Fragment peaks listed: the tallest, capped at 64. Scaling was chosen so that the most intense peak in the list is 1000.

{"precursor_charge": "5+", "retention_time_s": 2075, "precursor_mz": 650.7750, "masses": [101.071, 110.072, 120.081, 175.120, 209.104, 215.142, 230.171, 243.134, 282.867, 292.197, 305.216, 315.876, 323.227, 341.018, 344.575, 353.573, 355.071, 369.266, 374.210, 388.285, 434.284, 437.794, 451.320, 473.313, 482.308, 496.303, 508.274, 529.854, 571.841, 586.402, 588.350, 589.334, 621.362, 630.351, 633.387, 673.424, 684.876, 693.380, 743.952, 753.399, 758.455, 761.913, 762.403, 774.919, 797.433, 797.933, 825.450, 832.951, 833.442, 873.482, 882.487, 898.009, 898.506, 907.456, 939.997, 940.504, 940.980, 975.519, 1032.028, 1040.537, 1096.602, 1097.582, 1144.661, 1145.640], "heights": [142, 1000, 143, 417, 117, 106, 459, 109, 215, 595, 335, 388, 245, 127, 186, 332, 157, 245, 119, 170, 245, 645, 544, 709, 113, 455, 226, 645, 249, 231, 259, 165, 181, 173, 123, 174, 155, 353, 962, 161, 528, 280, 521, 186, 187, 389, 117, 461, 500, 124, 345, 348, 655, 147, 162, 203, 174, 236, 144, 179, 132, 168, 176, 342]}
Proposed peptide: [TMTpro]-K[TMTpro]HALLEADVAAHQDRIDGITIQAR [99%]
Modifications: a TMTpro tag on the N-terminus and a TMTpro tag on K1 | Chemical formula: C129[13C]14H239N39[15N]4O42 | Calculated monoisotopic mass: 3248.8239 Da | Mass error: +4.5 ppm | Explained intensity: 61% | Source protein: Spectrin alpha chain, non-erythrocytic 1 (Sptan1, P16546) | Precursor neutral mass: 3248.839 Da | Residues the ladder does not order: Q13-D14, R15-I16, G18-I19, T20-A23
Annotated peaks: {"175.120": "y1", "588.350": "y5", "758.455": "y7", "873.482": "y8", "571.841": "y10 2+", "693.380": "y12 2+", "761.913": "y13 2+", "508.274": "y13 3+", "797.433": "y14 2+", "832.951": "y15 2+", "882.487": "y16 2+", "939.997": "y17 2+", "975.519": "y18 2+", "369.266": "b1 2+", "437.794": "b2 2+", "292.197": "b2 3+", "473.313": "b3 2+", "315.876": "b3 3+", "529.854": "b4 2+", "353.573": "b4 3+", "586.402": "b5 2+", "434.284": "b6 3+", "743.952": "b8 2+", "496.303": "b8 3+", "684.876": "y12-NH3 2+", "753.399": "y13-NH3 2+", "209.104": "internal HA", "215.142": "internal IT", "243.134": "internal LE", "101.071": "immonium Q", "110.072": "immonium H", "305.216": "cleaved tag", "940.504": "y17 2+ iso1"}

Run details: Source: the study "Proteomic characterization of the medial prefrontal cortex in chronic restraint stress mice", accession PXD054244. This one is from Mus musculus. The sample: material: medial prefrontal cortex. Proteins were subjected to digestion with trypsin. Source instrument: Orbitrap Fusion Lumos.